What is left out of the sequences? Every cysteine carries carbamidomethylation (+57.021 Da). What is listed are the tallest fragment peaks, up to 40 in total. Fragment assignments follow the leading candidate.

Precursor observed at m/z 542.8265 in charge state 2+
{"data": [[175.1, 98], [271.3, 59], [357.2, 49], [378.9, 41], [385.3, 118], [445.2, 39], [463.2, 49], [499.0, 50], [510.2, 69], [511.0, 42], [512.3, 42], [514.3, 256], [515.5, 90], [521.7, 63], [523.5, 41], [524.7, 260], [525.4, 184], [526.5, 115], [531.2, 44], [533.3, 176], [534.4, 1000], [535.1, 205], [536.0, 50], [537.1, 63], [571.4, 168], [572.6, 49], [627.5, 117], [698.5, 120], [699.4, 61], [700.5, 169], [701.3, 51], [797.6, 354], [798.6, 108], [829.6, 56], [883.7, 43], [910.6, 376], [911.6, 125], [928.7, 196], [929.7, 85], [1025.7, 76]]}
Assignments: 175.1: y1 +R; 571.4: y5; 700.5: y6 +E; 829.6: y7 +E; 928.7: y8 +V; 385.3: b3 +RVE; 514.3: b4 +E; 627.5: b5 +I; 698.5: b6 +A; 797.6: b7 +V; 910.6: b8 +L; 271.3: y2-NH3; 357.2: a3; 572.6: y5 M+1; 699.4: b6 M+1; 701.3: y6 M+1; 798.6: b7 M+1; 911.6: b8 M+1; 929.7: y8 M+1
Leading candidate: RVEEIAVLR, probability 0.99
Modified residues: none
Calculated mass: 1083.6400 Da
Intensity explained: 49%
Backbone bonds with an ion: 8 of 8
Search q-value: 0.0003
Precursor neutral mass: 1083.638 Da

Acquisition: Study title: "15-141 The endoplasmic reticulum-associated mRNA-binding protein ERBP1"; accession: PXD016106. The sample was sourced from Trypanosoma brucei. The study characterises the Trypanosoma brucei ER-associated mRNA-binding protein ERBP1. Proteins co-purifying with TAP-tagged ERBP1 from bloodstream-form cells were identified by LC-MS in three independent experiments, with TAP-GFP cell lines as control. Sample conditions: material: bloodstream-form cells, affinity-purified protein complexes; extract: tandem affinity purification eluate. The enzyme used for digestion was trypsin. MS2 spectra: CID, acquired on LTQ Orbitrap. MS2 resolution: low (0.5 m/z tolerance).